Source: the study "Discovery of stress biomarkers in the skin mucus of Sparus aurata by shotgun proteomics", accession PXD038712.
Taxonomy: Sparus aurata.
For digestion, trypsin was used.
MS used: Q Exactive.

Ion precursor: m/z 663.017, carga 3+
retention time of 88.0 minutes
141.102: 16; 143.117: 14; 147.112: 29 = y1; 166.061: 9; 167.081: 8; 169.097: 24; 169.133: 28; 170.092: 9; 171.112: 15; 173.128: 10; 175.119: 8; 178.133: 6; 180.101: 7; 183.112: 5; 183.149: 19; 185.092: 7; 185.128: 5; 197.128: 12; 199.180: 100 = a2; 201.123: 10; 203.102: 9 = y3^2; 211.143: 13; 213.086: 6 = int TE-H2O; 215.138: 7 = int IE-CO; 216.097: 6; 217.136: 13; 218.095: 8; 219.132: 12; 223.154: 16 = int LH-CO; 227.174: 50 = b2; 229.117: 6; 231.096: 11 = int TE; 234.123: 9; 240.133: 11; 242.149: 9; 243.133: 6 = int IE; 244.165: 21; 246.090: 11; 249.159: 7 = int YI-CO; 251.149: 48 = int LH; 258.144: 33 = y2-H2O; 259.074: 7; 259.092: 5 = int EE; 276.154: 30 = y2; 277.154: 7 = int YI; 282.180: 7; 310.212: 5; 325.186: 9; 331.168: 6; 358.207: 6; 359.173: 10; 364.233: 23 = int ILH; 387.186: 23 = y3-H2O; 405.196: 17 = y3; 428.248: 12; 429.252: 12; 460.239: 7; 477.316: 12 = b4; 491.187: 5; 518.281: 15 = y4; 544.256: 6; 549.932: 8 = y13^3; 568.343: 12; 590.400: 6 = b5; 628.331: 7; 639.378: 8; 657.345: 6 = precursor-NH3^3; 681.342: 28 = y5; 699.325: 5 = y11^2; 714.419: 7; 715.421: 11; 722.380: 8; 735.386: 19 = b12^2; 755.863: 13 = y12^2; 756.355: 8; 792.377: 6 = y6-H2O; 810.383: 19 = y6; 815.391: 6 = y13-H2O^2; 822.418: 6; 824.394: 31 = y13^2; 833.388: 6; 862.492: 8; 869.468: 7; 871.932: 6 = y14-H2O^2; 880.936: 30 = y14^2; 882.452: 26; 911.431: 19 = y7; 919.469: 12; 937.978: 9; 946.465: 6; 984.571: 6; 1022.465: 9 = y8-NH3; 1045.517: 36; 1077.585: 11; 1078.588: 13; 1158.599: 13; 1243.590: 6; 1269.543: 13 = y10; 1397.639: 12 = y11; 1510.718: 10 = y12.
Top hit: IILHLKDDQTEYIEEK (99%)
Modified residues: none | Monoisotopic mass: 1986.0310 Da | Share of listed intensity explained: 52% | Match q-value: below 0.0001 | Residues the ladder does not order: D7-Q9